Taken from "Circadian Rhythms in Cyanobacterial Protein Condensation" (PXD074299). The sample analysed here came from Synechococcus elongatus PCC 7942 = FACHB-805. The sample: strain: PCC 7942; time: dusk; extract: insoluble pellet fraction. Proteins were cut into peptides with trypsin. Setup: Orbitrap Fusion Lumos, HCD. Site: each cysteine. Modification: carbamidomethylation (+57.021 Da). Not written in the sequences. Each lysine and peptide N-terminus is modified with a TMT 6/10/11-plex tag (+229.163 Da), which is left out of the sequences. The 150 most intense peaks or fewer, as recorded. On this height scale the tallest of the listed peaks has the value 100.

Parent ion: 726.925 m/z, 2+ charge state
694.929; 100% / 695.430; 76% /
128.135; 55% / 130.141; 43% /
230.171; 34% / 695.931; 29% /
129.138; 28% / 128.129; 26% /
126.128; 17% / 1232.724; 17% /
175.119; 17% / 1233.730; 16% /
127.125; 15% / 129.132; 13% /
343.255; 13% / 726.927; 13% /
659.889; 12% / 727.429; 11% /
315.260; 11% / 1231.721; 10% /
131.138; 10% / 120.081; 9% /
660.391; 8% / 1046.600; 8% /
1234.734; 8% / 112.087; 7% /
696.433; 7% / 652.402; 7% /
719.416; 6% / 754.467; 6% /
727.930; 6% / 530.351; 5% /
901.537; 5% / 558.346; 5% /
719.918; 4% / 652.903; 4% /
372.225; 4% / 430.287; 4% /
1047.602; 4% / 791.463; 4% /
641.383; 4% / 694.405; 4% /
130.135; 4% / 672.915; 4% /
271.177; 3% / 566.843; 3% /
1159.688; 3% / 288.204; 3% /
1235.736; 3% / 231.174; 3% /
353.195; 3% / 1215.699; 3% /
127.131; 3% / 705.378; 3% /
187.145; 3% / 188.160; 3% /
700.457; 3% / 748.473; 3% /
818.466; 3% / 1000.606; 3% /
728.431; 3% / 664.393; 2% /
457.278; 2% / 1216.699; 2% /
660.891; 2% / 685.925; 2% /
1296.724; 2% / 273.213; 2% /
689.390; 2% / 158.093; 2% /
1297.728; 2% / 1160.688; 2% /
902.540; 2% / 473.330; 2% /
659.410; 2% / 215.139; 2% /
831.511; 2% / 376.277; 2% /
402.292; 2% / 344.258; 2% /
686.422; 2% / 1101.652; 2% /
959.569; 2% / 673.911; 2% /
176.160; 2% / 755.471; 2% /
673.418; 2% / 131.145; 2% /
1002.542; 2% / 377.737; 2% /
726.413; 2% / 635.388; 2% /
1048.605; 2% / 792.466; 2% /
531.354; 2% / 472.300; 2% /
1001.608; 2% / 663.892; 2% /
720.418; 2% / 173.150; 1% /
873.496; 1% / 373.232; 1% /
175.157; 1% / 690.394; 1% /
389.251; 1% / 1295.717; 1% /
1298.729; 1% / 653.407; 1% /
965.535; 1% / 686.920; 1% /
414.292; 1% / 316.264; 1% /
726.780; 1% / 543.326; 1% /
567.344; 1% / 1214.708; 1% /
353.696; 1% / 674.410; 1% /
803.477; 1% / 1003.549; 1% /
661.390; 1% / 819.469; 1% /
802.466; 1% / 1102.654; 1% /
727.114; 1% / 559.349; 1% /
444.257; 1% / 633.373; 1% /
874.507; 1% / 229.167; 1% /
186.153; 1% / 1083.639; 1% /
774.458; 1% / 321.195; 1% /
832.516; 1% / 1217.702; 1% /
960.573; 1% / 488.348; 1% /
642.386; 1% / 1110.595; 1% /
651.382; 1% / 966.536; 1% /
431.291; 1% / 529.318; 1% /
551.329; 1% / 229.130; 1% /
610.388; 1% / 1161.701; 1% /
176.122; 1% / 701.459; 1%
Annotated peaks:
112.087,imm R-NH3
120.081,imm F
126.128,tag reporter
127.125,tag reporter
127.131,tag reporter
128.129,tag reporter
128.135,tag reporter
129.132,tag reporter
129.138,tag reporter
130.135,tag reporter
130.141,tag reporter
131.138,tag reporter
131.145,tag reporter
158.093,y1-NH3+
175.119,y1+
176.122,y1+ iso1
230.171,whole tag
231.174,whole tag iso1
271.177,y2-NH3+
288.204,y2+
315.260,a1+
316.264,a1+ iso1
343.255,b1+
344.258,b1+ iso1
372.225,y3-NH3+
373.232,y3-NH3+ iso1
389.251,y3+
402.292,a2+
430.287,b2+
431.291,b2+ iso1
530.351,a3+
531.354,a3+ iso1
558.346,b3+
559.349,b3+ iso1
635.388,y5+
641.383,b4-CH4SO+
642.386,b4-CH4SO+ iso1
694.929,precursor-CH4SO++
695.430,precursor-CH4SO++ iso1
695.931,precursor-CH4SO++ iso2
696.433,precursor-CH4SO++ iso3
705.378,b4+
726.927,precursor++
727.429,precursor++ iso1
727.930,precursor++ iso2
728.431,precursor++ iso3
748.473,y6+
754.467,b5-CH4SO+
755.471,b5-CH4SO+ iso1
818.466,b5+
819.469,b5+ iso1
831.511,y7-CH4SO+
832.516,y7-CH4SO+ iso1
901.537,b6-CH4SO+
902.540,b6-CH4SO+ iso1
959.569,y8-CH4SO+
960.573,y8-CH4SO+ iso1
965.535,b6+
966.536,b6+ iso1
1000.606,b7-CH4SO+
1001.608,b7-CH4SO+ iso1
1046.600,b7-H2O+
1047.602,b7-H2O+ iso1
1048.605,b7-H2O+ iso2
1101.652,b8-CH4SO+
1102.654,b8-CH4SO+ iso1
1110.595,y9+
ID: LSQM[+15.9949]LFVTLR 0.99
Elemental formula: C63[13C]4H114N15[15N]O17S; Calculated monoisotopic mass: 1451.8373 Da; Share of listed intensity explained: 74%; Bond coverage: 9 of 9; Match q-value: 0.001